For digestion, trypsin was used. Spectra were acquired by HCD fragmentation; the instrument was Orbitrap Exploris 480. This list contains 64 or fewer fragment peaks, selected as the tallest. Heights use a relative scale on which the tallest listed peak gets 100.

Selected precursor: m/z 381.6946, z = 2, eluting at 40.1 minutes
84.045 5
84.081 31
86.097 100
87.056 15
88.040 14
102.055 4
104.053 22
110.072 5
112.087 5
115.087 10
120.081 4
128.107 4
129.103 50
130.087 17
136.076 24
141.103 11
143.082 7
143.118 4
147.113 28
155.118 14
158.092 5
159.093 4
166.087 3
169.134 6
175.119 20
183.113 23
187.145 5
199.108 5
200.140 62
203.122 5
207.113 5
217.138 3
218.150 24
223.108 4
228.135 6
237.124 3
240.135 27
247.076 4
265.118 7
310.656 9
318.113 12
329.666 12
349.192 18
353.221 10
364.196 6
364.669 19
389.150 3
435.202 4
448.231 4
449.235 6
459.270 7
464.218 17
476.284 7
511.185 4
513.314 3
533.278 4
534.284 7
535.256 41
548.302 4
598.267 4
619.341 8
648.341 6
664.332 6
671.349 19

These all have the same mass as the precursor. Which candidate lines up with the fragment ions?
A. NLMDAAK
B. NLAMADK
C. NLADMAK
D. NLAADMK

Pick C, NLADMAK. Matched b and y ions: 5 for A, 5 for B, 7 for C and 5 for D.

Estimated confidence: 99%
What each peak is:
84.081 immonium K-NH3
86.097 immonium L/I
87.056 a1
88.040 immonium D
104.053 immonium M
129.103 y1-H2O
130.087 y1-NH3
147.113 y1
200.140 a2
218.150 y2
228.135 b2
247.076 int DM
318.113 int ADM
349.192 y3
389.150 int ADMA
464.218 y4
535.256 y5
598.267 b6-H2O
648.341 y6